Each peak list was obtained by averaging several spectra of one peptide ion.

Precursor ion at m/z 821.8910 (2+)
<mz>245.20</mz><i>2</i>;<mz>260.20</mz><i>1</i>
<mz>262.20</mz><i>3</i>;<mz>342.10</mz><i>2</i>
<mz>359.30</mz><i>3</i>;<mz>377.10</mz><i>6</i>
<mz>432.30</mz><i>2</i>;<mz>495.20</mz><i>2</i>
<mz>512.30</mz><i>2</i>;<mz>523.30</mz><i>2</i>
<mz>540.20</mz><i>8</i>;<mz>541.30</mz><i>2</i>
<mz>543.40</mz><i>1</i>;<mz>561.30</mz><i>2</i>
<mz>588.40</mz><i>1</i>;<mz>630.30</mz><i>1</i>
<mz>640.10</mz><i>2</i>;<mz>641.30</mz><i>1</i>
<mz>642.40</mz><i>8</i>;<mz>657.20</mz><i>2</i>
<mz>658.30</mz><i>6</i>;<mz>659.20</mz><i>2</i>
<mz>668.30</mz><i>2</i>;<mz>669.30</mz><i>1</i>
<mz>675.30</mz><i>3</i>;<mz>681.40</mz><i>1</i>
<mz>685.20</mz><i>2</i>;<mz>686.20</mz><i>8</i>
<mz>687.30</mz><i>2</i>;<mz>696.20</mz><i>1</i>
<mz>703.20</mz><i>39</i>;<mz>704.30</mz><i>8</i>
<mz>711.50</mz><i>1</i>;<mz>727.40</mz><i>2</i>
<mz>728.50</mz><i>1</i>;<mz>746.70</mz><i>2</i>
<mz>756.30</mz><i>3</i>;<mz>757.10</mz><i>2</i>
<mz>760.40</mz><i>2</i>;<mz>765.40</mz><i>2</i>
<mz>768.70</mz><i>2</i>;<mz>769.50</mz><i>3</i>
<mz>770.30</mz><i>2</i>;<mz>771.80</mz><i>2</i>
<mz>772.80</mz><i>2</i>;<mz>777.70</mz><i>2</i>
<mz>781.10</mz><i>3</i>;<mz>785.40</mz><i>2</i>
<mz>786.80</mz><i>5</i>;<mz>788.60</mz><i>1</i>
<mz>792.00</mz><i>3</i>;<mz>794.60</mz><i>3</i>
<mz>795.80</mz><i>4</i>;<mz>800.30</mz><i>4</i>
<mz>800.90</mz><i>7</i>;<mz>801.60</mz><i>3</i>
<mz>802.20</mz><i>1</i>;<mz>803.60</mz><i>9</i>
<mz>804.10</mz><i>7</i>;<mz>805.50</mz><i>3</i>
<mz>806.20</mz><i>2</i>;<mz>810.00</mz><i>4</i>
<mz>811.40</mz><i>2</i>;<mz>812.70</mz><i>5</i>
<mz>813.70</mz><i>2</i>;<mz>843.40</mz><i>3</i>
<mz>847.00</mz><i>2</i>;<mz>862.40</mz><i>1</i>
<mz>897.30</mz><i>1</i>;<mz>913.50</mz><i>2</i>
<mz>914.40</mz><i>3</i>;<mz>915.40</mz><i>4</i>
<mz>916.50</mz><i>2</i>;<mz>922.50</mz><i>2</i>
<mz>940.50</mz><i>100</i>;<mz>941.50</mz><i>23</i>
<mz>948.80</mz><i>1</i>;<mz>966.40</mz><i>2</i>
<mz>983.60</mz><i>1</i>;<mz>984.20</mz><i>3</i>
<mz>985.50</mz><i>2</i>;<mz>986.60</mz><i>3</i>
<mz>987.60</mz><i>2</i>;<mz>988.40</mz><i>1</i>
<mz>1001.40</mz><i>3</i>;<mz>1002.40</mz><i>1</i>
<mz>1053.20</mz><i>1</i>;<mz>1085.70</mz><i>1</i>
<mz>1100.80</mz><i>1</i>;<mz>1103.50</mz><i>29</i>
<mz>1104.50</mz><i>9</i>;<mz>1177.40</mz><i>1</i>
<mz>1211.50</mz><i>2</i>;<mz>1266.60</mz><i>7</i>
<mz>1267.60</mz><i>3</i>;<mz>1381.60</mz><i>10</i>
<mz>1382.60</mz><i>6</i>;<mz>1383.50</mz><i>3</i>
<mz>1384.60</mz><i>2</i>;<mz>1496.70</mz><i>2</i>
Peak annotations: y4 (432.30), y6 (642.40), y8 (843.40), y9 (940.50), y10 (1103.50), y11 (1266.60), y12 (1381.60), b2 (262.20), b3 (377.10), b4 (540.20), b5 (703.20), b6 (800.30), b8 (1001.40), b5-H2O (685.20), b5-NH3 (686.20), a5 (675.30), b4 iso1 (541.30), b5-NH3 iso1 (687.30), b5 iso1 (704.30), y9 iso1 (941.50), b8 iso1 (1002.40), y10 iso1 (1104.50), y11 iso1 (1267.60), y12 iso1 (1382.60)
Interpretation: NFDYYPSNPIGDLK, probability 0.99
Calculated mass: 1641.7675 Da
Protein: Uncharacterized protein C16H5.12c (SPBC16H5.12c, O42947)
Position in protein: 116-129
Protein's organism: Schizosaccharomyces pombe
Residues the ladder does not order: N1-F2, S7-N8, P9-I10, G11-K14

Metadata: The sample is from Schizosaccharomyces pombe. The experiment used CID for fragmentation. Expect fragment mass errors of up to 0.5 m/z.